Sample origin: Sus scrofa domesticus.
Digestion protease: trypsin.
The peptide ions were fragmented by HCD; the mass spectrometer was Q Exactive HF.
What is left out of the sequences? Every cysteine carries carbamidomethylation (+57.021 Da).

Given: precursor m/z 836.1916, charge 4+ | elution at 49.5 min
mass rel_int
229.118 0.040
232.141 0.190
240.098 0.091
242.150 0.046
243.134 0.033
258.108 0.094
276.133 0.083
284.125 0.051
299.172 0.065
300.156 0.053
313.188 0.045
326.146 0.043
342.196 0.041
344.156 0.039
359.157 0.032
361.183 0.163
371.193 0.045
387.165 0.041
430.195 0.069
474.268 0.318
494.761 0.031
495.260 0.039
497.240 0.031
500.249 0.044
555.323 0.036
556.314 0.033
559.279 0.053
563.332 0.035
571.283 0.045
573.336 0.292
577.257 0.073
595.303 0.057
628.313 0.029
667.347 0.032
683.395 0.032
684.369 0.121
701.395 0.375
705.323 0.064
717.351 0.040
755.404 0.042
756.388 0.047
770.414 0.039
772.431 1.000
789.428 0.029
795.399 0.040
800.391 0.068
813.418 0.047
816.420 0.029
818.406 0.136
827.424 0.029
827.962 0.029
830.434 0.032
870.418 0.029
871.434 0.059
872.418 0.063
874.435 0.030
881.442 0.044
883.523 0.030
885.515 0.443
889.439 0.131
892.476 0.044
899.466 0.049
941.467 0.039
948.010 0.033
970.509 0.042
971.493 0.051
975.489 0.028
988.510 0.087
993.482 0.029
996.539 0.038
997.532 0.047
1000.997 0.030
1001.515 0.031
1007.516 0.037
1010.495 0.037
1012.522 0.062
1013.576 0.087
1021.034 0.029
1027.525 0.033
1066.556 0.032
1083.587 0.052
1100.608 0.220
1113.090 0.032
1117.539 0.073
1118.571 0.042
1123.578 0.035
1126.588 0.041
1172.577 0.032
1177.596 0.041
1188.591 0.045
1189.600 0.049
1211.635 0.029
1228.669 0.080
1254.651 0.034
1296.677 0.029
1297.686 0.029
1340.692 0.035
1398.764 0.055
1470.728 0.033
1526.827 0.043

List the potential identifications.
ATEQFQLAVEALEQEKQGLQSQIAQVLEGR, probability 0.99

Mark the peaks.
- 229.118: int VE
- 232.141: y2
- 240.098: int EQ-H2O
- 242.150: int QL
- 243.134: int LE
- 258.108: int EQ
- 276.133: int QF
- 284.125: b3-H2O
- 299.172: int QGL
- 300.156: int AVE
- 313.188: int QLA
- 342.196: y6-H2O(2+)
- 344.156: y3-NH3
- 359.157: int TEQ
- 361.183: y3
- 371.193: int LEQ
- 430.195: b4
- 474.268: y4
- 555.323: y5-H2O
- 556.314: y5-NH3
- 573.336: y5
- 577.257: b5
- 683.395: y6-H2O
- 684.369: y6-NH3
- 701.395: y6
- 705.323: b6
- 755.404: y7-NH3
- 772.431: y7
- 800.391: b7-H2O
- 818.406: b7
- 827.962: y15(2+)
- 871.434: b8-H2O
- 872.418: b8-NH3
- 885.515: y8
- 889.439: b8
- 892.476: y16(2+)
- 899.466: b16-H2O(2+)
- 948.010: y17-NH3(2+)
- 970.509: b9-H2O
- 971.493: b9-NH3
- 988.510: b9
- 996.539: y9-NH3
- 1000.997: b18(2+)
- 1012.522: y18-NH3(2+)
- 1013.576: y9
- 1021.034: y18(2+)
- 1083.587: y10-NH3
- 1100.608: y10
- 1113.090: y20(2+)
- 1117.539: b10
- 1188.591: b11
- 1189.600: b11 M+1
- 1211.635: y11-NH3
- 1228.669: y11
- 1398.764: y13
- 1526.827: y14

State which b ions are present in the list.
b4, b5, b6, b7, b8, b9, b10, b11 and b18.